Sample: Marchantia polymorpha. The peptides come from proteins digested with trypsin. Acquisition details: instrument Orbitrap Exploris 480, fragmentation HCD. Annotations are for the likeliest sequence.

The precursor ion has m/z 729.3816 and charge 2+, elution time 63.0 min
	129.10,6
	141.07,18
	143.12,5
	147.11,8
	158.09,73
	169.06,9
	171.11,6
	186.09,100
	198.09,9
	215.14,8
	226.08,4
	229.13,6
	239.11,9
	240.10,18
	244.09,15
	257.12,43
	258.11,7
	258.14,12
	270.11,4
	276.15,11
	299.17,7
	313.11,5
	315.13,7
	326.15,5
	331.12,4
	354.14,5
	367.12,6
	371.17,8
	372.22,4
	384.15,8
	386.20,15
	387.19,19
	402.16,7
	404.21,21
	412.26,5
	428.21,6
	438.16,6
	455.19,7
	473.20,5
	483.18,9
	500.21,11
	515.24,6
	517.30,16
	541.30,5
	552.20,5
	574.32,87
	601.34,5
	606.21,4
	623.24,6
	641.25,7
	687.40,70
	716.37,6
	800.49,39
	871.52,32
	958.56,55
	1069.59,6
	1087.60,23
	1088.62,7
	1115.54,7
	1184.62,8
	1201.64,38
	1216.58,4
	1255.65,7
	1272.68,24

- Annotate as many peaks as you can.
  147.11 (y1 +K); 276.15 (y2 +E); 404.21 (y3 +Q); 517.30 (y4 +L); 574.32 (y5 +G); 687.40 (y6 +I); 800.49 (y7 +I); 871.52 (y8 +A); 958.56 (y9 +S); 1087.60 (y10 +E); 1201.64 (y11 +N); 1272.68 (y12 +A); 186.09 (b2 +NA); 257.12 (b3 +A); 371.17 (b4 +N); 500.21 (b5 +E); 129.10 (y1-18); 258.14 (y2-18); 386.20 (y3-18); 387.19 (y3-17); 1069.59 (y10-18); 1184.62 (y11-17); 1255.65 (y12-17); 169.06 (b2-17); 239.11 (b3-18); 240.10 (b3-17); 354.14 (b4-17); 483.18 (b5-17); 641.25 (b7-17); 158.09 (a2); 229.13 (a3); 143.12 (int(IG-28)); 171.11 (int(IG)); 226.08 (int(NE-18)); 244.09 (int(NE)); 258.11 (int(QE)); 299.17 (int(GLQ)); 313.11 (int(NES-18)); 315.13 (int(ANE)); 331.12 (int(NES)); 402.16 (int(ANES)); 412.26 (int(IGLQ)); 428.21 (int(GLQE))

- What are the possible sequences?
  #1 NAANESAIIGLQEK [confident, 99%]

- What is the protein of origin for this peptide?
  Uncharacterized protein (Mp_1g20920, A0AAF6ASG5), residues 579 to 592 (not unique: other genes encoding it, 1).

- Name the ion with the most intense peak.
  m/z 186.09: b2, the first 2 residues (NA), charge 1+.